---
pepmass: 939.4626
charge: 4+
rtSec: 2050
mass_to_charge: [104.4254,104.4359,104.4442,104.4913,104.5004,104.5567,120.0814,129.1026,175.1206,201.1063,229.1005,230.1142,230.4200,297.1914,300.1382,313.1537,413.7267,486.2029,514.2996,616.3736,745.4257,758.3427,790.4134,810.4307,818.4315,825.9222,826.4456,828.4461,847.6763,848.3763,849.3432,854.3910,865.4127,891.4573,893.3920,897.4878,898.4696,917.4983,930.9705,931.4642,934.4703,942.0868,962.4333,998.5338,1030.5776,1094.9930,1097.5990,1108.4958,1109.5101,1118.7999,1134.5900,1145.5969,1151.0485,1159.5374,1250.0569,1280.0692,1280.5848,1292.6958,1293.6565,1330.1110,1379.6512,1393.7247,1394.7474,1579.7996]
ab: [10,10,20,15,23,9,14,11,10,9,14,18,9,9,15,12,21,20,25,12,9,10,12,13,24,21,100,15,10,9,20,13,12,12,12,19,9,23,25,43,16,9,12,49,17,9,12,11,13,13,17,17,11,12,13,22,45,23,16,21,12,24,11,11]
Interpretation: AGTLTQTLMGEAEHSADRLSMDENVVTAPSQPQAAK (possible)
Fragment assignments: y8 (826.4456), y10 (998.5338), y5 (514.2996), y13-H2O (1292.6958), b24++ (1280.0692), y8++ (413.7267), y9 (897.4878), b3 (230.1142), y18-H2O++ (934.4703), y11 (1097.5990), internal-PSQ (313.1537), y1-H2O (129.1026)

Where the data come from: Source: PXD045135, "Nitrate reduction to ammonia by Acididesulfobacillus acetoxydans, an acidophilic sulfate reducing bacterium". Species of origin: Acididesulfobacillus acetoxydans. Experimental condition: strain: DSM 29876; material: cells; medium: anoxic basal medium with glycerol and yeast extract; time: mid-exponential phase; treatment: sulfate as electron acceptor (20 mM sulfate). The digesting enzyme was trypsin. Run on Orbitrap Exploris 480, fragmented with HCD.